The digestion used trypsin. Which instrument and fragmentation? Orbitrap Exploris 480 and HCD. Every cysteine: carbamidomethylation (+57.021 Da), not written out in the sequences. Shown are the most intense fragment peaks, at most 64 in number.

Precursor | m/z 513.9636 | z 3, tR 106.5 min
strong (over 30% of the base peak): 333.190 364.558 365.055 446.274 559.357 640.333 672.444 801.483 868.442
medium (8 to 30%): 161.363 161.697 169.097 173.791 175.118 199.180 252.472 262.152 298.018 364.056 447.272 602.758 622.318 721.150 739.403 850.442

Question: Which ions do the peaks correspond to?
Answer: 169.097 = b2+, 175.118 = y1+, 262.152 = y2+, 333.190 = y3+, 446.274 = y4+, 559.357 = y5+, 622.318 = b7-H2O+, 640.333 = b7+, 672.444 = y6+, 739.403 = b8+, 801.483 = y7+, 850.442 = b9-H2O+, 868.442 = b9+

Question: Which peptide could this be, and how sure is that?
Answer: PALTAGEVEILLASR, probability 0.99

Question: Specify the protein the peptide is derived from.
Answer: Chitin-binding type-2 domain-containing protein (RvY_07189-1, A0A1D1V9R7, Ramazzottius varieornatus), residues 36 to 50; it is shared, with other genes numbering 1.

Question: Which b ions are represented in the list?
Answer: b2, b7, b8 and b9.

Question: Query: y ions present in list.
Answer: y1, y2, y3, y4, y5, y6 and y7.

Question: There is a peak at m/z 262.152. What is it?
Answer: Identity of m/z 262.152: y2+ - the last 2 residues (SR), charge 1+.